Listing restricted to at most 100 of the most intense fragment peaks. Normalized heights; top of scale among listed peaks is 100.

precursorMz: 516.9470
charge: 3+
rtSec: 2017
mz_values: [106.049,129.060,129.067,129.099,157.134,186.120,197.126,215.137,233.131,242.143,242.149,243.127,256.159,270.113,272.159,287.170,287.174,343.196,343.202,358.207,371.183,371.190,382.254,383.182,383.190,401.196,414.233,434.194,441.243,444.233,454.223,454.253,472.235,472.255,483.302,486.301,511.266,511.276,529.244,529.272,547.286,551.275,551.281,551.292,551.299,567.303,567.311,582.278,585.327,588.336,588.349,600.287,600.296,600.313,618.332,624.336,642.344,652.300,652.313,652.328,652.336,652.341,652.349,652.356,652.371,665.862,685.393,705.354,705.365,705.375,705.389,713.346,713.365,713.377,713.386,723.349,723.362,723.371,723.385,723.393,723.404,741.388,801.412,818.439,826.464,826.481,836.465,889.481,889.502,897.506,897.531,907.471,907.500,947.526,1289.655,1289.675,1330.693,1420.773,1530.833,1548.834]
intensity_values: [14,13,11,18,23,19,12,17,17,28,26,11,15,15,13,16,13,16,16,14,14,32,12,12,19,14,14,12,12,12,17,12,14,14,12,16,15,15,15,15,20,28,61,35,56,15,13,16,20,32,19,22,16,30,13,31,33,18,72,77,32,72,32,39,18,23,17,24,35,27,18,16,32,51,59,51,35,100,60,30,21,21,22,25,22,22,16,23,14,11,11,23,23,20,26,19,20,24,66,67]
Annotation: y1 = 106.049 | b2 = 129.067 | b3 = 242.149 | int(SAI) = 272.159 | int(TGK) = 287.170 | a4 = 343.196 | int(ATGK) = 358.207 | b4 = 371.190 | y9++ = 454.253 | b6-H2O = 511.266 | precursor-NH3+++ = 511.276 | b6 = 529.272 | y5 = 551.281 | y6-CH4SO = 588.336 | b7-H2O = 624.336 | b7 = 642.344 | y6 = 652.336 | b14++ = 665.862 | a8 = 685.393 | y7-H2O = 705.365 | b8 = 713.386 | y7 = 723.371 | y8-H2O = 818.439 | b9 = 826.464 | y8 = 836.465 | y9-H2O = 889.481 | b10 = 897.506 | y9 = 907.500 | y13-H2O = 1289.675 | b14 = 1330.693 | y14 = 1420.773 | precursor = 1548.834
What it could be:
1) GALESAIAIATGKM(+15.99)LS, high, 99%
Mods: oxidation on M14
Precursor error: -2.4 ppm
Bonds covered: 11 of 15
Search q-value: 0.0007
Source protein: Pro-cathepsin H (CTSH, P09668)
Position in protein: 148-163
Measured neutral mass: 1547.819 Da
Residues whose order the peaks leave open: G1-A2, S5-A6, G12-M14

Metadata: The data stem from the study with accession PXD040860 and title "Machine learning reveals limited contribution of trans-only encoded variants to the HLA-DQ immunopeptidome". Species sampled: Homo sapiens. Protease treatment was omitted before the peptides were measured. Data were collected on TripleTOF 5600.